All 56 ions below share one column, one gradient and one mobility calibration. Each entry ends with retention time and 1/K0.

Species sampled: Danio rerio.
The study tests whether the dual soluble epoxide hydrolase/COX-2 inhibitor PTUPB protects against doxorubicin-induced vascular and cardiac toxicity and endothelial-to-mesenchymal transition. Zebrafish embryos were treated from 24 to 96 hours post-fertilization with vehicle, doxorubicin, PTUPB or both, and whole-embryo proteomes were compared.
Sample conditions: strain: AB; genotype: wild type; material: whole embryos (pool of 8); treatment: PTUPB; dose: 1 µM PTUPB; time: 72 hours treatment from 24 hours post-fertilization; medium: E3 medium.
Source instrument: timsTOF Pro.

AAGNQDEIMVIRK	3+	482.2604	29.7	0.745
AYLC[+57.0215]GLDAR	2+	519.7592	54.7	0.834
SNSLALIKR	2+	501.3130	27.9	0.835
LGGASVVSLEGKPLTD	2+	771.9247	57.7	0.998
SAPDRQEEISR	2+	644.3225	18.5	0.921
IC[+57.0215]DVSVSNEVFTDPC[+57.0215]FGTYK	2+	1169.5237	61.1	1.192
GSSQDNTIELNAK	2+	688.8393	25.9	0.926
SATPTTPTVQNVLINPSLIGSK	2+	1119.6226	65.1	1.208
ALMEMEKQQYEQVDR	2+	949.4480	63.3	1.107
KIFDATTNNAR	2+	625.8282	62.6	0.914
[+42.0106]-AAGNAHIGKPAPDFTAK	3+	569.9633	60.7	0.816
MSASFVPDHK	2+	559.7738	27.1	0.862
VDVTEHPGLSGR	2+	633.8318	25.0	0.924
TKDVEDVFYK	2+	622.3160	31.0	0.887
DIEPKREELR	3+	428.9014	21.9	0.722
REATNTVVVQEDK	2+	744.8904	21.4	0.958
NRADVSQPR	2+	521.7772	16.0	0.819
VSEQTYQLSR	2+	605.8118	25.1	0.873
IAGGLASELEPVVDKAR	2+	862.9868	67.9	1.135
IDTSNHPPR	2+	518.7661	17.5	0.805
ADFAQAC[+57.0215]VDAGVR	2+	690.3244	48.3	0.933
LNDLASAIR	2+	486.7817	33.4	0.790
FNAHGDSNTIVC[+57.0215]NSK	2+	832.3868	23.3	0.993
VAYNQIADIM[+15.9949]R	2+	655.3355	51.2	0.897
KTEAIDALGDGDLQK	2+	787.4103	62.1	1.017
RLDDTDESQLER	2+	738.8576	23.4	0.956
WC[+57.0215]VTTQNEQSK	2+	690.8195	25.3	0.918
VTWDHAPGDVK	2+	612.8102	27.1	0.912
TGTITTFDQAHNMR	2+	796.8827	62.5	1.044
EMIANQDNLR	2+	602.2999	26.4	0.888
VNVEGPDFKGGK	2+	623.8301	25.8	0.893
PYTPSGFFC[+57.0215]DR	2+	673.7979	59.3	0.916
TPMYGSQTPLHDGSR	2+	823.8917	26.5	1.030
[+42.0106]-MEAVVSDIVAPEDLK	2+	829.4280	65.7	1.102
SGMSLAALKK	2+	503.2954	29.1	0.823
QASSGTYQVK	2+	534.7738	19.0	0.823
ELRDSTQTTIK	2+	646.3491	21.2	0.924
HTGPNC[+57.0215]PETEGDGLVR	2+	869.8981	58.5	1.021
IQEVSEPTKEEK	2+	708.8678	20.5	0.973
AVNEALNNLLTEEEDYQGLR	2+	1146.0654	66.2	1.203
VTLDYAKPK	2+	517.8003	25.2	0.875
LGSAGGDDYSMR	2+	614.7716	24.8	0.898
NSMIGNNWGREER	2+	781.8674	28.6	1.001
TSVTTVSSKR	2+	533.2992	17.9	0.829
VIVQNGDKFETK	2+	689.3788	24.8	0.965
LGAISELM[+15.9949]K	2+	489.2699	31.6	0.781
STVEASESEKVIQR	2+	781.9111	24.4	1.055
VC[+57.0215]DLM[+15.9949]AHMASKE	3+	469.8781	24.1	0.712
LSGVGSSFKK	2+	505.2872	23.0	0.847
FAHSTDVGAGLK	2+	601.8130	25.3	0.899
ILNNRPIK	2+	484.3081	21.9	0.819
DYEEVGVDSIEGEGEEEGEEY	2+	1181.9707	41.4	1.156
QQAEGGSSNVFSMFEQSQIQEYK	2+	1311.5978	65.1	1.256
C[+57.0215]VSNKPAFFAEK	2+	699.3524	29.8	0.965
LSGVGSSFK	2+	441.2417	26.7	0.748
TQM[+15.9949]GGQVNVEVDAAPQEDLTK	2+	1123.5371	44.3	1.205